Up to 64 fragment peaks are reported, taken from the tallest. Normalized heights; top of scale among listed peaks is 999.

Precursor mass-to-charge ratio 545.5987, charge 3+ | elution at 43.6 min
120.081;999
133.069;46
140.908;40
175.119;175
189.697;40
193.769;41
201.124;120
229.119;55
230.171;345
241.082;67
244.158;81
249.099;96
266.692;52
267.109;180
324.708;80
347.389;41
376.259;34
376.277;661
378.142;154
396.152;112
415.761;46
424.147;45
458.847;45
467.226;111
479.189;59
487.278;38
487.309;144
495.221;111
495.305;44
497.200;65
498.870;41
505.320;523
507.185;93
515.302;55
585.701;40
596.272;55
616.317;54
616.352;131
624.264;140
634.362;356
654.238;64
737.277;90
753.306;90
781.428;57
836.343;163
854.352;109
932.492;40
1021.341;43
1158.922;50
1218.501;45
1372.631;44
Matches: {"VEEHEETFEEK[+229.1629]": 0.99}
PTMs: a TMT 6/10/11-plex tag on K11 | Elemental formula: C68[13C]4H108N15[15N]O27 | Calculated monoisotopic mass: 1633.7674 Da | Mass error: +4.2 ppm | Protein match: Neurofilament medium polypeptide (Nefm, P08553) | Location: 815-825
Peak identities: 120.08 -> imm. F, 201.12 -> a2, 229.12 -> b2, 230.17 -> cleaved tag, 244.16 -> y2-H2O^2+, 249.10 -> EH-H2O internal, 267.11 -> EH internal, 376.28 -> y1, 378.14 -> EEH-H2O internal, 396.15 -> EEH internal, 467.23 -> a4, 487.31 -> y2-H2O, 495.22 -> b4, 497.20 -> HEET internal, 505.32 -> y2, 596.27 -> a5, 616.35 -> y3-H2O, 624.26 -> b5, 634.36 -> y3, 753.31 -> b6, 781.43 -> y4, 836.34 -> b7-H2O, 854.35 -> b7

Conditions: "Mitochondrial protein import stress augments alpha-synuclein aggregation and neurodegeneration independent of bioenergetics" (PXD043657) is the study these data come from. Organism(s): Mus musculus. Recorded for this sample: material: spinal cord, Triton X-100 insoluble fraction; extract: 0.5% Triton X-100 insoluble fraction. The protein sample was treated with trypsin for digestion. The data come from Orbitrap Fusion Lumos.